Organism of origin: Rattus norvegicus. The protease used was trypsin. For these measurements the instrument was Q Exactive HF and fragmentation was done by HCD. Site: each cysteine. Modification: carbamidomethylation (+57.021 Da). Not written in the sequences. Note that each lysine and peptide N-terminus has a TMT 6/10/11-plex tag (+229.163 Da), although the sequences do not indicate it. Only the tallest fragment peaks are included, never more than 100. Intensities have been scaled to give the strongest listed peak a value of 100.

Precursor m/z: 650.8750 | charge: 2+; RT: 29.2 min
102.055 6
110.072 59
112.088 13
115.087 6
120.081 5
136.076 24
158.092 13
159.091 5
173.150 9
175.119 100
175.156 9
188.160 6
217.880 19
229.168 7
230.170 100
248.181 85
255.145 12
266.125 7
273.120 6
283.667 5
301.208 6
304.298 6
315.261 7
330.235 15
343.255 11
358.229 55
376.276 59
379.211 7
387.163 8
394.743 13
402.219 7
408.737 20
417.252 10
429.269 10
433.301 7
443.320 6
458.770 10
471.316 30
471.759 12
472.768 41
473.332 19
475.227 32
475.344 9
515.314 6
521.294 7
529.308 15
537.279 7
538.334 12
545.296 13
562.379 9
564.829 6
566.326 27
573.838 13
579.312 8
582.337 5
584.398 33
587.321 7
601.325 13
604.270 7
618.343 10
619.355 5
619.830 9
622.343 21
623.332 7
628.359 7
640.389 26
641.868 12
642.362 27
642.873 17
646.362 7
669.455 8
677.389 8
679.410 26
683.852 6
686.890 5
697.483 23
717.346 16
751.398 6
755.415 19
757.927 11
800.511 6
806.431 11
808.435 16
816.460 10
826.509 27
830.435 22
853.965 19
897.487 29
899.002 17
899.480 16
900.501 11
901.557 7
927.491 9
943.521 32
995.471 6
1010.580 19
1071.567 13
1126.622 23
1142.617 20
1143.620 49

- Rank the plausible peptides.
  QIIIEANDR - 99%

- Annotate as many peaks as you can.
    102.055 imm(E)
  112.088 imm(R-NH3)
  158.092 y1-NH3
  175.119 y1
  230.170 whole tag
  273.120 y2-NH3
  330.235 a1
  358.229 b1
  387.163 y3-NH3
  443.320 a2
  471.316 b2
  475.227 y4
  584.398 b3
  604.270 y5
  641.868 prec-H2O^2+
  642.362 prec-NH3^2+
  697.483 b4
  717.346 y6
  830.435 y7
  943.521 y8
  1126.622 b8

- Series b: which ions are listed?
  b1, b2, b3, b4 and b8.

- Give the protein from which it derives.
  Spermatogenesis-defective protein 39 homolog (Vipas39, Q5PQN6), residues 267 to 275 (shared; other genes: 1).